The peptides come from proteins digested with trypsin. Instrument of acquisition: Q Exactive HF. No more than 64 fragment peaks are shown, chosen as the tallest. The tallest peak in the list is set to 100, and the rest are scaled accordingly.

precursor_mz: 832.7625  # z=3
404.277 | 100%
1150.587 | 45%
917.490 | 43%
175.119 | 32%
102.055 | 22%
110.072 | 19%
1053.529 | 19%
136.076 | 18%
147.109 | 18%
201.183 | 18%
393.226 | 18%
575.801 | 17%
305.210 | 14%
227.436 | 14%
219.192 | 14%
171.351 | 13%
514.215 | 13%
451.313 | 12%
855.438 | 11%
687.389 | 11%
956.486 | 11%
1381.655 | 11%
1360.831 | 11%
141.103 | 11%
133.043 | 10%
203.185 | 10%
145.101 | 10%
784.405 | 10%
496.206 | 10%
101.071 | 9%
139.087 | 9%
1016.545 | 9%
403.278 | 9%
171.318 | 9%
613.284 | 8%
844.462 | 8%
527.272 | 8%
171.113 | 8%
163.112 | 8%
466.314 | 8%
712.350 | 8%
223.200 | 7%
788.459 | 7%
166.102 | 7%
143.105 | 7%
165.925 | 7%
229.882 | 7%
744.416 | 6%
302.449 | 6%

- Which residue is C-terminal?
  The residue is arginine (R).

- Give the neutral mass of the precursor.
  It is 2495.266 Da, since (m/z − 1.00728) × 3 gives that value.

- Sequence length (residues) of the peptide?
  20 residues in total.

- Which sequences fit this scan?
  (+304.21)-VPADTEVVC(+57.02)APPTAYIDFAR
Reliability: 99%
Other possibilities: none in contention

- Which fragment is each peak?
  102.06 Imm-E
133.04 Imm-C(cam)
136.08 Imm-Y
175.12 y1
305.21 cleaved tag
393.23 y3
404.28 b1
514.22 PADTE internal
527.27 y9++
575.80 y10++
613.28 PADTEV internal
687.39 b4
784.41 y6
788.46 b5
855.44 y7
917.49 b6
956.49 y8
1016.55 b7
1053.53 y9
1150.59 y10
1381.66 y12

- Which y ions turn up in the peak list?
  y1, y3, y6, y7, y8, y9, y10 and y12.